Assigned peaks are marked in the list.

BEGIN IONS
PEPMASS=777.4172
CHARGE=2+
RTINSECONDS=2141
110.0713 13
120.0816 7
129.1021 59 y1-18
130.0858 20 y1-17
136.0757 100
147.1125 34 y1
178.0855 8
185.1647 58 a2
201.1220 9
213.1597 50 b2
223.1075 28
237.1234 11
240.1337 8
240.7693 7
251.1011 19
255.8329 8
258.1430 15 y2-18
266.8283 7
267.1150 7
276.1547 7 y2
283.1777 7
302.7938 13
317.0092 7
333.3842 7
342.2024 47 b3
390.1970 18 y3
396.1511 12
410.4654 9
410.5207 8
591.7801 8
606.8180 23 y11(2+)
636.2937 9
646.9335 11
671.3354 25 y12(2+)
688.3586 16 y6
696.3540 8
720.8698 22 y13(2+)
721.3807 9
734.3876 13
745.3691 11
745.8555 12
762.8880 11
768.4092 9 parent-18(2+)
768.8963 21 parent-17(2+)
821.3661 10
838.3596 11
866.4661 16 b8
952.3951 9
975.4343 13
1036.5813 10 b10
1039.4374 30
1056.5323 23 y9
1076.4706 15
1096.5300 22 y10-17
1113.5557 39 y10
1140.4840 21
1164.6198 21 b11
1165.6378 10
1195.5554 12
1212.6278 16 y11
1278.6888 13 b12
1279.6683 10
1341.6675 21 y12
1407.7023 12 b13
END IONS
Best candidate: IVEVGPRDGLQNEK (99%)
Mods: none | Elemental formula: C66H112N20O23 | Precursor error: -0.7 ppm | Share of listed intensity explained: 54% | Backbone bonds with an ion: 10 of 13
Probably mixed in: YSYTSNSDDNM(+15.99)LK [z=2] - 251.1011: b2, 838.3596: y7, 952.3951: y8, 1039.4374: y9, 1140.4840: y10

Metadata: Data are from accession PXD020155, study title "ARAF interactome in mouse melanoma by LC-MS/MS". In terms of species, the sample is from Mus musculus. Conditions of this sample: strain: NRAS-mutated mouse melanoma cells; material: cultured melanoma cells; medium: HAM F-12 with 10% fetal bovine serum; extract: anti-ARAF immunoprecipitation, on-bead tryptic digest. Proteolysis: trypsin. Instrument and fragmentation method: Q Exactive HF-X, HCD.